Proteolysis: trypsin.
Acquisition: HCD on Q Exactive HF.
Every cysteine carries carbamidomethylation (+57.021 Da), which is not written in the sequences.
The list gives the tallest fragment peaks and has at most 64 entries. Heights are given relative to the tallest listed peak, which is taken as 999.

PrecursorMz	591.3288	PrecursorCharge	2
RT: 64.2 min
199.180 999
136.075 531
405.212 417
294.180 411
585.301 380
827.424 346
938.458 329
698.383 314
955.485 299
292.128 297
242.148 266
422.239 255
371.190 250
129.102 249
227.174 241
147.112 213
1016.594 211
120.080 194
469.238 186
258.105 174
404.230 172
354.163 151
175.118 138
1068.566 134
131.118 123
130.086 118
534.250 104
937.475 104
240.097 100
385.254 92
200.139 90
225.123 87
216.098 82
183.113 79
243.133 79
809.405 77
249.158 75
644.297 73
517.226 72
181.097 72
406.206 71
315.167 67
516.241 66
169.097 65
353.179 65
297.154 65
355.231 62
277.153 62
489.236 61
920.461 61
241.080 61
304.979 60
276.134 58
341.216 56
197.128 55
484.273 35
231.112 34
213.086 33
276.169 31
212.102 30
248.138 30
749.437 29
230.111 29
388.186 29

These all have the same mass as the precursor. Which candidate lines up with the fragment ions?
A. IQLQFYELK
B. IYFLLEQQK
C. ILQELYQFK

Which one? C, ILQELYQFK. b and y ions matched to peaks: 5 for A, 3 for B and 11 for C.

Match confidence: 99%
Fragment matches:
ion	m/z
imm. F	120.080
y1-18	129.102
y1-17	130.086
imm. Y	136.075
y1	147.112
a2	199.180
internal-EL-18	225.123
b2	227.174
internal-QE-28	230.111
internal-QE-18	240.097
internal-LQ	242.148
internal-EL	243.133
internal-QF-28	248.138
internal-QE	258.105
internal-QF	276.134
y2-18	276.169
y2-17	277.153
internal-YQ	292.128
y2	294.180
internal-LQE-18	353.179
b3	355.231
internal-LQE	371.190
y3-18	404.230
y3-17	405.212
y3	422.239
y7-18(2+)	469.238
b4	484.273
internal-QELY	534.250
y4	585.301
y5	698.383
y6	827.424
y7-18	937.475
y7-17	938.458
y7	955.485
y8	1068.566